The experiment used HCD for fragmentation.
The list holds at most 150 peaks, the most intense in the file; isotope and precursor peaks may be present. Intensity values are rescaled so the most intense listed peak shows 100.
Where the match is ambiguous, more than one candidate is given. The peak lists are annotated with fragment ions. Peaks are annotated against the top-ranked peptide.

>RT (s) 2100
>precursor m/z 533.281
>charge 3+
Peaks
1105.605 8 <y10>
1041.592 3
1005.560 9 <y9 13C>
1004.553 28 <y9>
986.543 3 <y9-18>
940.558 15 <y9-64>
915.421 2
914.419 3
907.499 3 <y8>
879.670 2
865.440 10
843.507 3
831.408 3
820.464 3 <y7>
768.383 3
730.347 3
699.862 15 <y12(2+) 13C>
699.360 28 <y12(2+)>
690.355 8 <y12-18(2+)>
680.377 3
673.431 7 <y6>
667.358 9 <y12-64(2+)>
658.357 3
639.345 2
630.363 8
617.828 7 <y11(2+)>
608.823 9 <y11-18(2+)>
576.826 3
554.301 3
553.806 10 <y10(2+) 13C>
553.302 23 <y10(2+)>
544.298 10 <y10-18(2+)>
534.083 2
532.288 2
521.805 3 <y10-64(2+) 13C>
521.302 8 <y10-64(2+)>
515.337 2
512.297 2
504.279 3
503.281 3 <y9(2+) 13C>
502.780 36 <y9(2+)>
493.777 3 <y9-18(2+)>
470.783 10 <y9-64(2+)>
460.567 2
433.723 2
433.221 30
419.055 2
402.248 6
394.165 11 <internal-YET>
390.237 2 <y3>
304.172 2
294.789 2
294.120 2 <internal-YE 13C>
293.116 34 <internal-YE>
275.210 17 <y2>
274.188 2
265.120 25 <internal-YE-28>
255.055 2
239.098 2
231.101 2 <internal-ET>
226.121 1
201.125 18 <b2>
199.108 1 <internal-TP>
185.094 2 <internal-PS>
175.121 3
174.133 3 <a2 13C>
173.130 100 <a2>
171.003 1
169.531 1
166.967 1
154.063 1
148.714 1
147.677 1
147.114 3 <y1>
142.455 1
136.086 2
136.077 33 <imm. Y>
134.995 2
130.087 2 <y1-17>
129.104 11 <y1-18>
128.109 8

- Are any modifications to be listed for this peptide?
  Yes, specifically oxidation on M8.

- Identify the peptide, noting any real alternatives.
  SIYETPSM[+15.9949]GLLDKK (confident)

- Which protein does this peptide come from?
  Eukaryotic translation initiation factor 3 subunit B (EIF3B, P55884), residues 447 to 460.

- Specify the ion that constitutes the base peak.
  m/z 173.130 represents a2, namely the first 2 residues (SI), charge 1+, minus CO.